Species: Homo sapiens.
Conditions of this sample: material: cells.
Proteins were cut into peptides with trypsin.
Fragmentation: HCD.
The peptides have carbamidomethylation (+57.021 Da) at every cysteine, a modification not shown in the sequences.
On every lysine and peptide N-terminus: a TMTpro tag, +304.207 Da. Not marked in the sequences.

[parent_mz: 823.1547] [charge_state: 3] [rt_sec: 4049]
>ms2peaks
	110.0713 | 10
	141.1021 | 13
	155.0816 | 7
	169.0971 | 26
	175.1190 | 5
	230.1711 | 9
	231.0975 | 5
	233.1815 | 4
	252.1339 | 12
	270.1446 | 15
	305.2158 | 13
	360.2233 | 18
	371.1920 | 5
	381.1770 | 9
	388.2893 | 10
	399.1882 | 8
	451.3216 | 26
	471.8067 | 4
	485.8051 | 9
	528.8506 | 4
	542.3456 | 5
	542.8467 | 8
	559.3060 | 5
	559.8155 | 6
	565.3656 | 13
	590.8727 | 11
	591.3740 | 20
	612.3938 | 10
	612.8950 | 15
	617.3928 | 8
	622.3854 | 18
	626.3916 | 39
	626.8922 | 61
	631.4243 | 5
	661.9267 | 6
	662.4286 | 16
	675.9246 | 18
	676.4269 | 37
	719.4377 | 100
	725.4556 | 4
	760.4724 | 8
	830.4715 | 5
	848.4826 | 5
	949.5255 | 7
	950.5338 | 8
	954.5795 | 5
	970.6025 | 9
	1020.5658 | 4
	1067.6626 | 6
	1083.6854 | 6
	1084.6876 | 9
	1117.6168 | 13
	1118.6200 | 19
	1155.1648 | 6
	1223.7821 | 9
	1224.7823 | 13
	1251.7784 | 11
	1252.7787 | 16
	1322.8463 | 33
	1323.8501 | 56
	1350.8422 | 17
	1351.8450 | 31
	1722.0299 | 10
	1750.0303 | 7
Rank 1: GLRPLELPAVPATEPGNK
Confidence: almost certain
Elemental formula: C99[13C]14H189N25[15N]4O31; Monoisotopic mass: 2466.4455 Da; Error: -1.3 ppm; Matched intensity: 54%; Backbone bonds with an ion: 13 of 17; Species: Homo sapiens; Measured neutral mass: 2466.442 Da
Assigned peaks: 252.1339 [int. PAT-H2O] | 270.1446 [int. PAT] | 305.2158 [tag ion] | 360.2233 [y4^2+] | 399.1882 [int. PATE] | 451.3216 [y1] | 485.8051 [b6^2+] | 542.3456 [b7^2+] | 559.3060 [y8^2+] | 565.3656 [y2] | 590.8727 [b8^2+] | 617.3928 [b9-H2O^2+] | 622.3854 [y3] | 626.3916 [b9^2+] | 631.4243 [b3] | 675.9246 [b10^2+] | 719.4377 [y4] | 830.4715 [y5-H2O] | 848.4826 [y5] | 949.5255 [y6] | 950.5338 [y6 isotope] | 970.6025 [b6] | 1020.5658 [y7] | 1083.6854 [b7] | 1084.6876 [b7 isotope] | 1117.6168 [y8] | 1118.6200 [y8 isotope] | 1223.7821 [a9] | 1224.7823 [a9 isotope] | 1251.7784 [b9] | 1252.7787 [b9 isotope] | 1322.8463 [a10] | 1350.8422 [b10]